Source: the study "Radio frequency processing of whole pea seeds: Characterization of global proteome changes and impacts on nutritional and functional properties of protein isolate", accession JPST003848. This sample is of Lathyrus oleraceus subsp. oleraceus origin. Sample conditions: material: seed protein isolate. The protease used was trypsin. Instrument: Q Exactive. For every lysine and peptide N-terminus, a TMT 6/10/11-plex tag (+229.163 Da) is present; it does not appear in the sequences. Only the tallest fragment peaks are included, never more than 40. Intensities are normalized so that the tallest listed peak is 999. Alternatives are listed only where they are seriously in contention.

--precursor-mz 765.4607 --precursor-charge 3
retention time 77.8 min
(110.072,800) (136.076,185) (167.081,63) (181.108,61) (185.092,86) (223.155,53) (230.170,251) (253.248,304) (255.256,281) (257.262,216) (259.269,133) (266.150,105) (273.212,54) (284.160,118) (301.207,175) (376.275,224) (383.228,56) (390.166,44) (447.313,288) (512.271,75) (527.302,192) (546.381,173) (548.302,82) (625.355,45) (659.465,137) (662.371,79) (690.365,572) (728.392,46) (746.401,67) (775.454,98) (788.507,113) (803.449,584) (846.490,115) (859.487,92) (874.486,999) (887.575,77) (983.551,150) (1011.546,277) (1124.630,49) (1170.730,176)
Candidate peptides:
#1 APEYLAHIPSVVELVAK (0.99)
Mods: only the fixed ones
Error: +6.6 ppm
Matched intensity: 83%
Backbone bonds with an ion: 13 of 16
Protein match: Protein DJ-1 D (KIW84_054138, A0A9D4WV12)
Residues: 91-107
Precursor neutral mass: 2293.360 Da
Stretches of unproven order: P2-E3, P9-V11
Annotated peaks: {"874.486": "b6", "110.072": "imm H", "803.449": "b5", "690.365": "b4", "447.313": "y2", "1011.546": "b7", "230.170": "whole tag", "376.275": "y1", "527.302": "b3", "136.076": "imm Y", "1170.730": "y9", "301.207": "b1", "546.381": "y3", "983.551": "a7", "659.465": "y4", "284.160": "int(PSV)", "846.490": "a6", "788.507": "y5", "266.150": "int(PSV-H2O)", "775.454": "a5", "185.092": "int(PS)", "662.371": "a4", "887.575": "y6", "512.271": "int(PSVVE)", "167.081": "int(PS-H2O)", "383.228": "int(PSVV)", "273.212": "a1", "1124.630": "b8", "625.355": "int(PSVVEL)", "390.166": "int(PEY)"}